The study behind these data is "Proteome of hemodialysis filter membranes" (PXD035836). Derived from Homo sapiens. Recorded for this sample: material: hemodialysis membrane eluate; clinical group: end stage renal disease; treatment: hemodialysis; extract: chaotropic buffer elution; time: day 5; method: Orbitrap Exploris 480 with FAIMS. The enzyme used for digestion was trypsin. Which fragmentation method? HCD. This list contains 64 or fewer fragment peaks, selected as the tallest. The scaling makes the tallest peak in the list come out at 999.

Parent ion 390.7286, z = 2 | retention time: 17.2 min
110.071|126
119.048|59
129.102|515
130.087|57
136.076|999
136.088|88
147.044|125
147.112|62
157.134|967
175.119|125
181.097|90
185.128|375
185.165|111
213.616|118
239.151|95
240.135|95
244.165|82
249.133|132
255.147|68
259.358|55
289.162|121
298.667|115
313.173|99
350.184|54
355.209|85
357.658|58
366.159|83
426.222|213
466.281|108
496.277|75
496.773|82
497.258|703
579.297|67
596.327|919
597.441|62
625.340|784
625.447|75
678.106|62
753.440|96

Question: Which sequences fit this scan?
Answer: AIVAHNR
Probability correct: 0.99

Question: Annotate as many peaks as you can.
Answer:
Imm-H	110.071
a2	157.134
y1	175.119
b2	185.128
y4 2+	249.133
y2	289.162
y5 2+	298.667
y6 2+	355.209
y3	426.222
y4	497.258
y5-NH3	579.297
y5	596.327

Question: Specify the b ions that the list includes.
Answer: b2.

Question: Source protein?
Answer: Platelet endothelial cell adhesion molecule (PECAM1, P16284), residues 277 to 283.